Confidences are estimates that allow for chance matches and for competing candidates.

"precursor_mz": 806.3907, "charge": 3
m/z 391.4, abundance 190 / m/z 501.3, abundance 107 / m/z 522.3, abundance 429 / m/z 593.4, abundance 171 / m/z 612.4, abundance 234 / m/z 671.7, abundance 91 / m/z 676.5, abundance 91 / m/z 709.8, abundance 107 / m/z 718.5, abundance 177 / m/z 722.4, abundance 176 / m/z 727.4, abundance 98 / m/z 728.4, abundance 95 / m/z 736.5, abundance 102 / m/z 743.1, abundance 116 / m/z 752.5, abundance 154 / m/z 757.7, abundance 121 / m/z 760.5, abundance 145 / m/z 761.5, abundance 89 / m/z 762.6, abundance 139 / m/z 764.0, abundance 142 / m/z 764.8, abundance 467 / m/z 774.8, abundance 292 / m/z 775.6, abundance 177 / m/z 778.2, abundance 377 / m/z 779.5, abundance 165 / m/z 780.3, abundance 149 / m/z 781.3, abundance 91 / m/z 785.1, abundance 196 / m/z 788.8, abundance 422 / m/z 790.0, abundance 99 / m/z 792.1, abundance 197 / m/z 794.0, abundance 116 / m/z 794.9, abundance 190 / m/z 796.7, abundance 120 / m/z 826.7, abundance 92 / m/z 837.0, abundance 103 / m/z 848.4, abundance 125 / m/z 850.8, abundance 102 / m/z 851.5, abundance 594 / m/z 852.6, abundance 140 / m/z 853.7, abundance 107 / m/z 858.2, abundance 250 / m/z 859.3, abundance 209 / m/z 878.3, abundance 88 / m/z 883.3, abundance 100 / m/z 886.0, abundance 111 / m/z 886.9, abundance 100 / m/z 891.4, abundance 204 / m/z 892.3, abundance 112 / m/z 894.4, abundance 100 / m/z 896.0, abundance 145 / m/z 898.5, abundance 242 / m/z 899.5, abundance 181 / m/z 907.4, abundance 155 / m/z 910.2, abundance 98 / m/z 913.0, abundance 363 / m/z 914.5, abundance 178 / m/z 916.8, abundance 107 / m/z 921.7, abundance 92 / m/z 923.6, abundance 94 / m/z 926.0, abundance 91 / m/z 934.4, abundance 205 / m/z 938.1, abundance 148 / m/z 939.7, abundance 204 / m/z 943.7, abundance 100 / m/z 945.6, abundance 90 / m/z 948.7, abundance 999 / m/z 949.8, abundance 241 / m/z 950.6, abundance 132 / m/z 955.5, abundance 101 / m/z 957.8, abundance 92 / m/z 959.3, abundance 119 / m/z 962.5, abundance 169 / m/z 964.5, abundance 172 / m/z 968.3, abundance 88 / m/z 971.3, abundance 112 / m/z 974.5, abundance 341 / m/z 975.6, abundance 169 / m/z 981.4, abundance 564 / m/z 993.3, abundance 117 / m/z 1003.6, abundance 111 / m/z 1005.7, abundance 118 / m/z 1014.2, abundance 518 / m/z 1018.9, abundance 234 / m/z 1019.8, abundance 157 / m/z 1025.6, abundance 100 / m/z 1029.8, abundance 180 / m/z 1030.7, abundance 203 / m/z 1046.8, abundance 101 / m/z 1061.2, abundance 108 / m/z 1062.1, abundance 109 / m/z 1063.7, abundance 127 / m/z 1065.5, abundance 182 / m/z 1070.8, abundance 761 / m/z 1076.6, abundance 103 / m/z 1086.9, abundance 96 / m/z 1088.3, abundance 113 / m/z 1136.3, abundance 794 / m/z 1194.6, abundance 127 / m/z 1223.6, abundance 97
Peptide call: C[+57.0215]INIGGYLANFETLEEAMLMK, 0.99
PTMs: carbamidomethylation on C1
Chemical formula: C106H169N25O33S3
Calculated mass: 2416.1477 Da
Mass error: +1.1 ppm
Share of listed intensity explained: 40%
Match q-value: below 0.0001
Order taken from the database: C1-I4, G5-Y7
Peak labels: 391.4 (y3), 501.3 (b4), 522.3 (y4), 593.4 (y5), 612.4 (b11(2+)), 722.4 (y6), 727.4 (b13(2+)), 764.0 (y13(2+)), 778.2 (b7), 848.4 (b15(2+)), 851.5 (y7), 852.6 (y7 13C), 891.4 (b8), 892.3 (b8 13C), 913.0 (b16(2+)), 948.7 (b17(2+)), 959.3 (y17(2+)), 962.5 (b9), 964.5 (y8), 1014.2 (b18(2+)), 1065.5 (y9), 1070.8 (b19(2+)), 1076.6 (b10), 1136.3 (b20(2+)), 1194.6 (y10), 1223.6 (b11)

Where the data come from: Sample organism: Magallana gigas. Experimental condition: material: gill mitochondria; extract: phosphoprotein-enriched mitochondrial proteins. Digestion: trypsin. Fragment masses are of low resolution, good to about 0.5 m/z.